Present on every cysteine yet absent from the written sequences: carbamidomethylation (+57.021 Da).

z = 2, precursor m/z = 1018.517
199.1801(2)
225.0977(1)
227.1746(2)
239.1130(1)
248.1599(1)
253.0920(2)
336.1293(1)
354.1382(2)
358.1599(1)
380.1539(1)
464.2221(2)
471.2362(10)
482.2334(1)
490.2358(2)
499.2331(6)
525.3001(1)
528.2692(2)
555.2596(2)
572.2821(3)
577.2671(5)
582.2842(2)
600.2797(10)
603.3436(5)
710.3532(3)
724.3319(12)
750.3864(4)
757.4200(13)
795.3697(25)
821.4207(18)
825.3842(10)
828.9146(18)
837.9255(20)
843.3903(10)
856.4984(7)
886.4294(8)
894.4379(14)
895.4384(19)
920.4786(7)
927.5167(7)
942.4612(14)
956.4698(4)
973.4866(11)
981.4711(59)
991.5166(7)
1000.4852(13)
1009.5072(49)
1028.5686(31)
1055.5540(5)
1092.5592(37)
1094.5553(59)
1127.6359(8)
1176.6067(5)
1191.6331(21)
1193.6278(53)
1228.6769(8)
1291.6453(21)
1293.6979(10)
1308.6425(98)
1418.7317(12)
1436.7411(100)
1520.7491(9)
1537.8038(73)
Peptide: FVDHTKDVLSVAFSSNNR
Confidence: 0.99
Modifications: none | Monoisotopic mass: 2035.0123 Da | Intensity explained: 74% | Bonds covered: 13 of 17 | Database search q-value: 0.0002 | From protein: Guanine nucleotide-binding protein subunit beta-like protein (PPAR00522_LOCUS1000, A0A7S0UK89) | Residues the ladder does not order: F1-V2, S15-R18
Identified fragments:
225.0977	DH-CO internal
239.1130	HT internal
253.0920	DH internal
336.1293	DHT-H2O internal
354.1382	DHT internal
471.2362	a4
482.2334	y9-H2O++
490.2358	y4
499.2331	b4
528.2692	b9++
572.2821	a5
577.2671	y5
600.2797	b5
710.3532	b6-H2O
724.3319	y6
795.3697	y7
825.3842	b7-H2O
828.9146	y15-H2O++
837.9255	y15++
843.3903	b7
886.4294	y16-H2O++
894.4379	y8
895.4384	y16++
942.4612	b8
981.4711	y9
1009.5072	parent-H2O++
1055.5540	b9
1094.5553	y10
1176.6067	y11-NH3
1193.6278	y11
1308.6425	y12
1418.7317	y13-H2O
1436.7411	y13
1520.7491	y14-NH3
1537.8038	y14

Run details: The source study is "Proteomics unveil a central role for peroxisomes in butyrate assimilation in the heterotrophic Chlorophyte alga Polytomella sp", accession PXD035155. Source species: Polytomella sp. SAG 198.80. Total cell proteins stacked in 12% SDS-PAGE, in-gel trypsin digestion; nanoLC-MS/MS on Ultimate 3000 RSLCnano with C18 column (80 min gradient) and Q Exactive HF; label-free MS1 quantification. Conditions of this sample: strain: SAG 198.80; material: cells; medium: HBP medium with butyrate (1 gC/L); time: exponential growth phase. Digest: trypsin. Run on Q Exactive HF.